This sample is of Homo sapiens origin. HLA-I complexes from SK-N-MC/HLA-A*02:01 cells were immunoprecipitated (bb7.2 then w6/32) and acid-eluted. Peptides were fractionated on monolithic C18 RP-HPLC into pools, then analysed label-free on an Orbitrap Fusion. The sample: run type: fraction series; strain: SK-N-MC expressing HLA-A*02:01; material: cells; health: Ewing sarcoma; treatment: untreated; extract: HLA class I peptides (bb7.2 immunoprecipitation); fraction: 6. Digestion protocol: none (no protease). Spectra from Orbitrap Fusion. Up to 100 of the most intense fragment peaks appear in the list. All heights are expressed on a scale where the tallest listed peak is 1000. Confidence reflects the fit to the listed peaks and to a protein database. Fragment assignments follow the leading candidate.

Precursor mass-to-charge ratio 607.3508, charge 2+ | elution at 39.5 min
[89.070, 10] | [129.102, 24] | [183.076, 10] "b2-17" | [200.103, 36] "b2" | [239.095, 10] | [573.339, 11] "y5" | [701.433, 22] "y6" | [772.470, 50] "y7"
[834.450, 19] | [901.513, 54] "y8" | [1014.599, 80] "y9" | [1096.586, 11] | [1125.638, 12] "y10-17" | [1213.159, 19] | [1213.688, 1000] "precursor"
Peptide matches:
- AQLEAKVRGLE	99%
Modifications: none | Calculated monoisotopic mass: 1212.6826 Da | Error: +3.6 ppm | Intensity explained: 93% | Protein: Voltage-gated monoatomic cation channel TMEM109 (TMEM109, Q9BVC6) | Protein positions: 210-220 | Precursor neutral mass: 1212.687 Da | Stretches of unproven order: A1-Q2, V7-E11